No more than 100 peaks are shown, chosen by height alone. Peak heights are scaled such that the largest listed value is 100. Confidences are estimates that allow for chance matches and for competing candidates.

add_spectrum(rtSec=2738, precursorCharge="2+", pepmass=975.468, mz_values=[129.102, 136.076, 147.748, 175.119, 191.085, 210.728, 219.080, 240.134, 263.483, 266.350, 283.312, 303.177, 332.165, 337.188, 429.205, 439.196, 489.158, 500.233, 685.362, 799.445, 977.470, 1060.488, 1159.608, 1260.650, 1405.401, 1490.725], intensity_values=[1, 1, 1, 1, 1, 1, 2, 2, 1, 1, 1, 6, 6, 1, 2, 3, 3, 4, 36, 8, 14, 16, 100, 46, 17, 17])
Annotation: 175.119 y1, 303.177 y2, 685.362 y6, 1159.608 y10, 1260.650 y11, 1490.725 y13, 219.080 b2, 332.165 b3, 191.085 a2, 136.076 imm(Y)
Putative peptide: M(+15.99)AIQDDTPTYLPGLDQR
Probability: 99%
Monoisotopic mass: 1948.9200 Da; Explained intensity: 75%; Bond coverage: 8 of 16; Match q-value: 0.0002; Residues whose order the peaks leave open: M1-A2, P8-L11, P12-D15

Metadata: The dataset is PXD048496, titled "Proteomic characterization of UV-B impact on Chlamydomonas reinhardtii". Species sampled: Chlamydomonas reinhardtii. The sample: material: cells, membrane-enriched pellet; treatment: UV-B; time: 16 h; medium: High Salt Medium. Cleavage enzyme: trypsin. Mass spectrometer: Q Exactive HF.